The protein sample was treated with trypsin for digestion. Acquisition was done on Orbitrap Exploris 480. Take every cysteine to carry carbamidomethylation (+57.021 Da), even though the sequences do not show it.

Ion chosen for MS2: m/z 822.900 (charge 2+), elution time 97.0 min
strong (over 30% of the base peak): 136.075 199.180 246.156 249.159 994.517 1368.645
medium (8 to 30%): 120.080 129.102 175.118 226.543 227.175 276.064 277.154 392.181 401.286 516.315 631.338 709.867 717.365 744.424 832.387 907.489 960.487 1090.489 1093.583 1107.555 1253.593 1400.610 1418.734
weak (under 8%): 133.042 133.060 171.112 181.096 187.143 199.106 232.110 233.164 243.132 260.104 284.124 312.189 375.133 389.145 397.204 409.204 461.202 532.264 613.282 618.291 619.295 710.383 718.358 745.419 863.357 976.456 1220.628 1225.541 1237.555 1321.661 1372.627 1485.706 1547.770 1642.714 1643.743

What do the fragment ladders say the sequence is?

Precursor neutral mass is 1643.785 Da (m/z 822.900, charge state 2+).

y-ion series, C-terminus onward, starting at 19.018 (water plus a proton):
y1 175.118: +156.100 = R
y3 401.286: +226.168 = maybe L/I + L/I
y4 516.315: +115.029 = D
y5 631.338: +115.023 = D
y6 744.424: +113.086 = L/I
y7 907.489: +163.065 = Y
y8 994.517: +87.028 = S
y9 1093.583: +99.066 = V
y11 1368.645: +275.062 = possibly C(+57.02) + D
From the final y ion to the full peptide (MH+): 276.15 = possibly L/I + Y

Starting from a proton (1.007), the b series reads from the N-terminus:
b2 277.154: +276.147 = possibly L/I + Y
b3 392.181: +115.027 = D

From b 392.181, y 1093.583 and the neutral mass: 160.04 = C(+57.02)

Together the steps give <276.147>DCVSYLDD<226.168>R, with each open stretch written as its mass. L = Leu or Ile.

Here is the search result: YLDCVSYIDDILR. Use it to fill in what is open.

YL weighs 276.147, for the gap of 276.147.
IL weighs 226.168, for the gap of 226.168.
Whole peptide: calculated 1643.787 Da, measured 1643.785.

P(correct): 0.99
Assigned peaks:
133.042: imm. C(cam)
136.075: imm. Y
175.118: y_1
199.180: int(IL-CO)
227.175: int(IL)
232.110: int(CV-CO)
249.159: a_2
260.104: int(CV)
276.064: int(DC)
277.154: b_2
375.133: int(DCV)
389.145: int(LDC)
392.181: b_3
401.286: y_3
516.315: y_4
631.338: y_5
744.424: y_6
907.489: y_7
994.517: y_8
1093.583: y_9
1368.645: y_11